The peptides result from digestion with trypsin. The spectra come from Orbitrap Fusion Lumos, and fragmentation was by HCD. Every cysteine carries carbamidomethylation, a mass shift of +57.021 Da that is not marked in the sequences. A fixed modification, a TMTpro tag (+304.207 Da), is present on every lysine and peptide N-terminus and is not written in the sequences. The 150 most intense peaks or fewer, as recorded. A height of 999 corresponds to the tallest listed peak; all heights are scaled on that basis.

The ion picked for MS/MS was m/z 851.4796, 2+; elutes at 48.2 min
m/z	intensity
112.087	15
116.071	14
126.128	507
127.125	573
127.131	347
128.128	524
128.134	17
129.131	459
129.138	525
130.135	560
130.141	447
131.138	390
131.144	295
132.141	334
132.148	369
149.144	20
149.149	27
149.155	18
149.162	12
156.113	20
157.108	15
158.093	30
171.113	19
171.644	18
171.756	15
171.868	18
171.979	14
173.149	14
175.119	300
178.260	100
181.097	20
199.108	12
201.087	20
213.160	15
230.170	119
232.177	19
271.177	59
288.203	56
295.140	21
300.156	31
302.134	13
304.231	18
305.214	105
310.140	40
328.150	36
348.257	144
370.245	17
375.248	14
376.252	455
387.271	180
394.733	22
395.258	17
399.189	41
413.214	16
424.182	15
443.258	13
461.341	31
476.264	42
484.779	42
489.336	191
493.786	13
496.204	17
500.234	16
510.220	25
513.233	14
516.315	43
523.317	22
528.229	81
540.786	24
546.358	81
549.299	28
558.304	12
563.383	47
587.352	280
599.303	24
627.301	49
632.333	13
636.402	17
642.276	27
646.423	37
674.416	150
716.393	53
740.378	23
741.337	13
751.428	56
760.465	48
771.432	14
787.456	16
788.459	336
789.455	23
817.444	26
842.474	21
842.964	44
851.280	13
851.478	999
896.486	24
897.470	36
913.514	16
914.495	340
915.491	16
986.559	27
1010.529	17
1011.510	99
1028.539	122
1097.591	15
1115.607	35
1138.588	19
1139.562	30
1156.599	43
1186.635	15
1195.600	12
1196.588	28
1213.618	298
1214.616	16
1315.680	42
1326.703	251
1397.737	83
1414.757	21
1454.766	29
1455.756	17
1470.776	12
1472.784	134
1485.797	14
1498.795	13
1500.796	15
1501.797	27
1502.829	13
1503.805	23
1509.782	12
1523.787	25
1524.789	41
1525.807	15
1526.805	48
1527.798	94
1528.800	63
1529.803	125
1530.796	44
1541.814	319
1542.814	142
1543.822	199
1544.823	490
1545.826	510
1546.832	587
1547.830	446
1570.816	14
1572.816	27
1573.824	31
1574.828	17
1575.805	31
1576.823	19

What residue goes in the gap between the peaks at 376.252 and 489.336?
The residue matching the gap of 113.084 is leucine or isoleucine (L/I), residue mass 113.084.

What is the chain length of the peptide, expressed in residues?
It contains 13 residues.

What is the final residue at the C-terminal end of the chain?
Arginine, symbol R.

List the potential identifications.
{"ALGQNPTQ[Deamidated]AEVLR": "confident"}

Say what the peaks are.
112.087 Imm-R-NH3, 126.128 reporter ion, 127.125 reporter ion, 127.131 reporter ion, 128.128 reporter ion, 128.134 reporter ion, 129.131 reporter ion, 129.138 reporter ion, 130.135 reporter ion, 130.141 reporter ion, 131.138 reporter ion, 131.144 reporter ion, 132.141 reporter ion, 132.148 reporter ion, 157.108 y1-H2O, 158.093 y1-NH3, 171.113 int. LG, 175.119 y1, 181.097 int. PT-H2O, 199.108 int. PT, 201.087 int. Q[Deamidated]A, 213.160 int. VL, 271.177 y2-NH3, 288.203 y2, 300.156 int. AEV, 302.134 int. TQ[Deamidated]A, 305.214 cleaved tag, 310.140 int. PTQ[Deamidated]-H2O, 328.150 int. PTQ[Deamidated], 348.257 a1, 370.245 y3-NH3, 376.252 b1, 387.271 y3, 399.189 int. PTQ[Deamidated]A, 413.214 int. LGQN, 461.341 a2, 489.336 b2, 516.315 y4, 528.229 int. PTQ[Deamidated]AE, 546.358 b3, 587.352 y5, 627.301 int. PTQ[Deamidated]AEV, 646.423 a4, 674.416 b4, 716.393 y6, 760.465 a5, 771.432 b5-NH3, 788.459 b5, 817.444 y7, 842.474 prec-H2O++, 842.964 prec-NH3++, 851.478 prec++, 896.486 y8-H2O, 897.470 y8-NH3, 914.495 y8, 915.491 y8 iso1, 986.559 b7, 1010.529 y9-H2O, 1011.510 y9-NH3, 1028.539 y9, 1097.591 b8-H2O, 1115.607 b8, 1138.588 y10-H2O, 1139.562 y10-NH3, 1156.599 y10, 1186.635 b9, 1195.600 y11-H2O, 1196.588 y11-NH3, 1213.618 y11, 1214.616 y11 iso1, 1315.680 b10, 1326.703 y12, 1397.737 b11-NH3, 1414.757 b11

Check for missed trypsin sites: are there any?
It has none.